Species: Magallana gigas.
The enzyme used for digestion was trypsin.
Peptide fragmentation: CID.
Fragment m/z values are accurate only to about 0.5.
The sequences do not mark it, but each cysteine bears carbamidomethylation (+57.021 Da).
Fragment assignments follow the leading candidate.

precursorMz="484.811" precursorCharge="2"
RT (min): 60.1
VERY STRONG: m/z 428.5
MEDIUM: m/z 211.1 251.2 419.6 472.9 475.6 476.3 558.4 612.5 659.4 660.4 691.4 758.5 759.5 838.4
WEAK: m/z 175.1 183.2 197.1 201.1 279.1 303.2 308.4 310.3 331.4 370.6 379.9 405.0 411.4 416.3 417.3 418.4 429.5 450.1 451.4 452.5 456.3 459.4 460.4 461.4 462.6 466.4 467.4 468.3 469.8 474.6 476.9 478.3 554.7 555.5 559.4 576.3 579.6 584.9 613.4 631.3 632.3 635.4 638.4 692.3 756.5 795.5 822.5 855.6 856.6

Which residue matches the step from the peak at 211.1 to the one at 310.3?
Between the peaks lies a gap of 99.2, matching valine (V), for which the residue mass is 99.1.

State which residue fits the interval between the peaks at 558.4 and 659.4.
Gap: 101.0 | Match: threonine (T) | Residue mass: 101.0

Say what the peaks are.
* 459.4 = y4
* 558.4 = y5 +V
* 659.4 = y6 +T
* 758.5 = y7 +V
* 379.9 = y7(2+)
* 855.6 = y8 +P
* 428.5 = y8(2+)
* 211.1 = b2 +LP
* 310.3 = b3 +V
* 411.4 = b4 +T
* 638.4 = b6 +VQ
* 822.5 = b8 +IA
* 201.1 = y2-NH3
* 419.6 = y8-H2O(2+)
* 183.2 = a2
* 475.6 = p-H2O(2+)
* 460.4 = y4 isotope
* 559.4 = y5 isotope
* 660.4 = y6 isotope
* 759.5 = y7 isotope
* 856.6 = y8 isotope

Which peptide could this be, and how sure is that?
LPVTVQIAK
ID confidence: 0.99
Also possible: none close

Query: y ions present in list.
y4, y5, y6, y7 and y8.

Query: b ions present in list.
b2, b3, b4, b6 and b8.